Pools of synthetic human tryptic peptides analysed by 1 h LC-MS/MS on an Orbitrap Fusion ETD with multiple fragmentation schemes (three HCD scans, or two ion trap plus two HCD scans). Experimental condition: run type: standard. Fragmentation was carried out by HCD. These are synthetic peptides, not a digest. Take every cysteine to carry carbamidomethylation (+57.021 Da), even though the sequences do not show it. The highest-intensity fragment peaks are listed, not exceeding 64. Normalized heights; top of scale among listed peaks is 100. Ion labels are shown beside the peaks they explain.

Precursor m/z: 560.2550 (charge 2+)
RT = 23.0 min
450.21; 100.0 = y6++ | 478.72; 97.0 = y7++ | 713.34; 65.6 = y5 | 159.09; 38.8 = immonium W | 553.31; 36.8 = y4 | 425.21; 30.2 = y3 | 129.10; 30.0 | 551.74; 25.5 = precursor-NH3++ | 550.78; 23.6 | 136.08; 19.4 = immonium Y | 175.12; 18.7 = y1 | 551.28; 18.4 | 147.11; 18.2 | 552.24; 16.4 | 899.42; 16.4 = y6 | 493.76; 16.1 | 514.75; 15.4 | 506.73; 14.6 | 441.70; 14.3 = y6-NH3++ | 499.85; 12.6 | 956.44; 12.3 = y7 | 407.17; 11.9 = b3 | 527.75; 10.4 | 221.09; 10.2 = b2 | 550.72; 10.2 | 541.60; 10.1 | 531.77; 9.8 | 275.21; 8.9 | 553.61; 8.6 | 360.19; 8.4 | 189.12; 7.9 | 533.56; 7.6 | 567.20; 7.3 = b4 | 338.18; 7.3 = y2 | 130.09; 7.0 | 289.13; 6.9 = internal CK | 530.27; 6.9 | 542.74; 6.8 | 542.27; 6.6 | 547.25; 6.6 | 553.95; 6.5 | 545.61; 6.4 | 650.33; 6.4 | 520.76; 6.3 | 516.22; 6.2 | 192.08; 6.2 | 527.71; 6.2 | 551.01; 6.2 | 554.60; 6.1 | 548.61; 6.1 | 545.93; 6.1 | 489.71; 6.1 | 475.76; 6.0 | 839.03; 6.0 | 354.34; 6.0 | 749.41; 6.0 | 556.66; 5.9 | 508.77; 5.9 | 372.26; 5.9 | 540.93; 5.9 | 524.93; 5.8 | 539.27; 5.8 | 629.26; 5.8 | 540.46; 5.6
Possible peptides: {"YGWCKSYR": 0.99}
Modified residues: only the fixed ones; Molecular formula: C51H70N14O13S; Monoisotopic mass: 1118.4967 Da; Precursor error: -1.2 ppm; Explained intensity: 55%; Backbone bonds with an ion: 7 of 7; Precursor neutral mass: 1118.495 Da